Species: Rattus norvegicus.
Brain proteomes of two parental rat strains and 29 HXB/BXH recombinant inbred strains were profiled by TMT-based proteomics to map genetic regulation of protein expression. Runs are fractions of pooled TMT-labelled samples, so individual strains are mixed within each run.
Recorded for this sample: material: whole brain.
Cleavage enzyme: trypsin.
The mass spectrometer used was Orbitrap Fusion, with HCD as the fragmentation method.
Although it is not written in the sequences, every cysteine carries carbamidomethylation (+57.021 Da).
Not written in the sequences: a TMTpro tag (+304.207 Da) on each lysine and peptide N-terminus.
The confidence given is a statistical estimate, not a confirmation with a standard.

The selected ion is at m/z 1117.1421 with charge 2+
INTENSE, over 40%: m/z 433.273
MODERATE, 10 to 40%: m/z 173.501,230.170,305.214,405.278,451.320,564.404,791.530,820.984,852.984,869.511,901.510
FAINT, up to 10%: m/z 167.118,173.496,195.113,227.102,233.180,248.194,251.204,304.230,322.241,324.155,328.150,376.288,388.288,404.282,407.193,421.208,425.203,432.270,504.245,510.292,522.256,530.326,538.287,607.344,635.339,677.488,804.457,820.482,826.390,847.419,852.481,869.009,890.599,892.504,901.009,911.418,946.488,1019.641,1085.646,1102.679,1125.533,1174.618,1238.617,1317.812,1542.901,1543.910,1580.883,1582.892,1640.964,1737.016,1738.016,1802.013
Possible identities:
  QPPPETIM[Oxidation]EVNLLK, probability 0.99
Modifications: oxidation on M8
Molecular formula: C88[13C]14H171N19[15N]4O29S
Monoisotopic mass: 2232.2685 Da
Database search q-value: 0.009
Protein match: Disks large homolog 3 (Dlg3, Q62936)
Position in protein: 236-249
Organism: Rattus norvegicus
Precursor neutral mass: 2232.270 Da
Residues the ladder does not order: P3-M8
Marked peaks: 167.12 [PP-CO internal]; 195.11 [PP internal]; 227.10 [PE internal]; 305.21 [cleaved tag]; 324.16 [PPE internal]; 328.15 [PET internal]; 405.28 [a1]; 421.21 [PPPE internal]; 425.20 [PPET internal]; 433.27 [b1]; 451.32 [y1]; 522.26 [PPPET internal]; 530.33 [b2]; 538.29 [PPETI internal]; 564.40 [y2]; 635.34 [PPPETI internal]; 677.49 [y3]; 791.53 [y4]; 820.48 [y12-CH4SO^2]; 852.48 [y12^2]; 869.01 [y13-CH4SO^2]; 890.60 [y5]; 901.01 [y13^2]; 1019.64 [y6]; 1102.68 [y7-CH4SO]; 1542.90 [y11-CH4SO]; 1737.02 [y13-CH4SO]